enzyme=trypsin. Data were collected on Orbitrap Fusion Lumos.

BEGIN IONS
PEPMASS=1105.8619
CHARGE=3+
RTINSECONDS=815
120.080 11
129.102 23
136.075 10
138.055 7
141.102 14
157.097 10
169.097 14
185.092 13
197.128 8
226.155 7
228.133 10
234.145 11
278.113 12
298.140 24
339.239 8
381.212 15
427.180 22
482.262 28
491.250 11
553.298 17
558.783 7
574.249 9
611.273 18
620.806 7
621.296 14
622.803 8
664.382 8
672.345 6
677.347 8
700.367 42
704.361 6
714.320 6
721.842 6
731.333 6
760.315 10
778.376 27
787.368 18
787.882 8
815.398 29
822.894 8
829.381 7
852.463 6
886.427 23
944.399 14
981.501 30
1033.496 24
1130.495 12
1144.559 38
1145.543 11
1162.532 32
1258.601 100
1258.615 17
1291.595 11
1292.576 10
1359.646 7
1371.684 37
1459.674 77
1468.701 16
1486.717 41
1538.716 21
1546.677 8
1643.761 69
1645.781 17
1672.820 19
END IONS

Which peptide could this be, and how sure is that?
KPLSTHSTEYNLDSVPSPAEEFADFATFSK
Confidence: near certain, 99%

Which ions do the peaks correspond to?
120.080 is imm F, 129.102 is y1-H2O, 136.075 is imm Y, 141.102 is int. PA-CO, 157.097 is int. PS-CO, 169.097 is int. PA, 185.092 is int. PS, 197.128 is int. VP, 226.155 is b2, 228.133 is int. NL, 234.145 is y2, 278.113 is int. YN, 298.140 is int. PAE, 339.239 is b3, 381.212 is y3, 427.180 is int. PAEE, 482.262 is y4, 491.250 is b9^2, 553.298 is y5, 574.249 is int. PAEEF, 620.806 is b11-H2O^2, 621.296 is b11-NH3^2, 664.382 is b6, 677.347 is b12-H2O^2, 700.367 is y6, 778.376 is b14-H2O^2, 787.368 is b14^2, 815.398 is y7, 852.463 is b8, 886.427 is y8, 981.501 is b9, 1033.496 is y9, 1144.559 is b10, 1162.532 is y10, 1258.601 is b11, 1291.595 is y11, 1371.684 is b12, 1459.674 is y13, 1468.701 is b13-H2O, 1486.717 is b13, 1643.761 is y15, 1672.820 is b15